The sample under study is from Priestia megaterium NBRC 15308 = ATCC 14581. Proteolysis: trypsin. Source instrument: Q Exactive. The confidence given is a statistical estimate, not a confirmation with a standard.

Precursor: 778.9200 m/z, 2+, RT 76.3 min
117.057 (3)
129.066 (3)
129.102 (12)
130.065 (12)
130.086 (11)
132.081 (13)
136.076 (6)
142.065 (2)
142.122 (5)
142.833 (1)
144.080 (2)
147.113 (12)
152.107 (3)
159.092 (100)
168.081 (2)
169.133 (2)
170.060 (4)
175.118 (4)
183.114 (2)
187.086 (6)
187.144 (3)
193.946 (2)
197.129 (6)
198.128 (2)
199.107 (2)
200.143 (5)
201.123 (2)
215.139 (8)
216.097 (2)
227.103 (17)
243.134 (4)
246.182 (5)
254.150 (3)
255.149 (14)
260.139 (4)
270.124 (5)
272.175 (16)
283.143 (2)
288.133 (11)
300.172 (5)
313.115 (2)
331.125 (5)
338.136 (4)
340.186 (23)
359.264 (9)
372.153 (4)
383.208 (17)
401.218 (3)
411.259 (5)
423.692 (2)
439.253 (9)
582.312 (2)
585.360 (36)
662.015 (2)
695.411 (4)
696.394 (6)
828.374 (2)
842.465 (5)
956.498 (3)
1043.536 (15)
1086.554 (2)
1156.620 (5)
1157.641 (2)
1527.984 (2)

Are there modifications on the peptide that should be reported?
The answer is no.

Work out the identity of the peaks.
147.113	y1+ +K
246.182	y2+ +V
359.264	y3+ +L
585.360	y5+ +PE
842.465	y7+ +EQ
956.498	y8+ +N
1043.536	y9+ +S
1156.620	y10+ +L
215.139	b2+ +LT
401.218	b3+ +W
129.102	y1-H2O+
130.086	y1-NH3+
695.411	y6-H2O+
696.394	y6-NH3+
197.129	b2-H2O+
383.208	b3-H2O+
187.144	a2+
183.114	int(LS-H2O)
199.107	int(PE-CO)
201.123	int(LS)
227.103	int(PE)
243.134	int(EL)
260.139	int(TW-CO)
270.124	int(TW-H2O)
272.175	int(WL-CO)
288.133	int(TW)
300.172	int(WL)
313.115	int(SNE-H2O)
331.125	int(SNE)
340.186	int(PEL)
372.153	int(NEQ)
439.253	int(PELV)
159.092	imm. W

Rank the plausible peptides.
- LTWLSNEQPELVK: confident

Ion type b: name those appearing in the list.
b2 and b3.

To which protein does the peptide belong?
Gluconate kinase (gntK, A0A0B6AIY6), residues 140 to 152.